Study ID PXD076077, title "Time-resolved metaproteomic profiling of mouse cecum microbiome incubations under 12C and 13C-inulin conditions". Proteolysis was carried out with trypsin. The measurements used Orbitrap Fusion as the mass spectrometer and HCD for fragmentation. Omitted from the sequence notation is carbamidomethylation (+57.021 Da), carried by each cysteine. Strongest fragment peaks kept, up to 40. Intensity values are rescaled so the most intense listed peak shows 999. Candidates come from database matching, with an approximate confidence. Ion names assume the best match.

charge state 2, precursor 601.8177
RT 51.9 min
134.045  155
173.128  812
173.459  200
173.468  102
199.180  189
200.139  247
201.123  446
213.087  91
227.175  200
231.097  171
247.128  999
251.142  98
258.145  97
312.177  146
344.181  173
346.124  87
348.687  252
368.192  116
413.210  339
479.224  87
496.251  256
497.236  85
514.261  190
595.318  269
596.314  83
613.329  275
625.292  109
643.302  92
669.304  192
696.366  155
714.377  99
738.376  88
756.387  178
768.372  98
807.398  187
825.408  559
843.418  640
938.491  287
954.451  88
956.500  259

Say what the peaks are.
247.13: y2
173.13: a2
843.42: b9
825.41: b9-H2O
201.12: b2
938.49: b10-H2O
613.33: b7
595.32: b7-H2O
956.50: b10
496.25: b6-H2O
227.18: internal IL
514.26: b6
199.18: internal IL-CO
344.18: internal TEI
231.10: internal TE
134.05: y1
696.37: b8-H2O
368.19: b5-H2O
714.38: b8
258.15: b3
213.09: internal TE-H2O
497.24: b6-NH3

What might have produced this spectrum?
TVGAGQVTEILD [almost certain, 99%]

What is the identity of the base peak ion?
m/z 247.128 = y2; the last 2 residues (LD), charge 1+.

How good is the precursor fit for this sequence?
With a calculated m/z of 601.8168, the error comes to +1.5 ppm.

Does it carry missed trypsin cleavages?
The peptide contains none.